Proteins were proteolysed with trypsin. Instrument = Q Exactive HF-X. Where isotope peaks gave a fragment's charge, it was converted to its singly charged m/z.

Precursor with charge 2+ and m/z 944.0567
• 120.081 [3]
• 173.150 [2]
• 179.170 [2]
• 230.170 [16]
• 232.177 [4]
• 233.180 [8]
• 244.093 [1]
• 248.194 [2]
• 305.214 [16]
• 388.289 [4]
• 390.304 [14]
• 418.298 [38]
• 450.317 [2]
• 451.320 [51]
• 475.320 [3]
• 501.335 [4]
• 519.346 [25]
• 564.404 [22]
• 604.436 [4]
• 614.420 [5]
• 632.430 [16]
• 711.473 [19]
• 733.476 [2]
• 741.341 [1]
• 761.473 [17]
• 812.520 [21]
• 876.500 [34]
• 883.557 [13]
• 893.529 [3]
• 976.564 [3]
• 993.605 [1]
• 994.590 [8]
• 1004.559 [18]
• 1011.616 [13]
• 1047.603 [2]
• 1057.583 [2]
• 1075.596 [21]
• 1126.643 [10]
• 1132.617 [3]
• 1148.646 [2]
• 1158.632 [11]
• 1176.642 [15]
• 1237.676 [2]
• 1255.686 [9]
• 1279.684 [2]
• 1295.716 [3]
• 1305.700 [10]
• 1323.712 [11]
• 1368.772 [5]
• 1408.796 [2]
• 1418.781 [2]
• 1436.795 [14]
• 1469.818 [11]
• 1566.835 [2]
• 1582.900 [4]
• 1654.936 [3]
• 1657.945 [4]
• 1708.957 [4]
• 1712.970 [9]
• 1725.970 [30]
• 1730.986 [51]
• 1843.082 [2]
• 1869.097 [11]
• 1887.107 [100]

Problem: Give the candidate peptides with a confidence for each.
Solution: [TMTpro]-LTIEDQATFIK[TMTpro] (firm)

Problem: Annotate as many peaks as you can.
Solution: 1887.107 = parent, 451.320 = y1, 418.298 = b1, 876.500 = b5, 519.346 = b2, 564.404 = y2, 1075.596 = b7, 812.520 = y4, 711.473 = y3, 1004.559 = b6, 761.473 = b4, 305.214 = intact tag, 632.430 = b3, 1176.642 = b8, 1436.795 = b10, 390.304 = a1, 883.557 = y5, 1011.616 = y6, 1158.632 = b8-18, 1469.818 = y10, 1323.712 = b9, 1305.700 = b9-18, 1126.643 = y7, 1255.686 = y8, 994.590 = y6-17, 1368.772 = y9, 614.420 = b3-18, 604.436 = a3, 501.335 = b2-18, 1295.716 = a9, 976.564 = a6, 120.081 = Imm-F, 733.476 = a4, 1237.676 = y8-18, 1047.603 = a7, 1408.796 = a10, 1418.781 = b10-18, 1148.646 = a8, 1057.583 = b7-18, 993.605 = y6-18, 244.093 = internal-DQ

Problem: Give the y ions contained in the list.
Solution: y1, y2, y3, y4, y5, y6, y7, y8, y9 and y10.

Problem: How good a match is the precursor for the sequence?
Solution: The theoretical m/z is 944.0578, which gives an error of -1.1 ppm.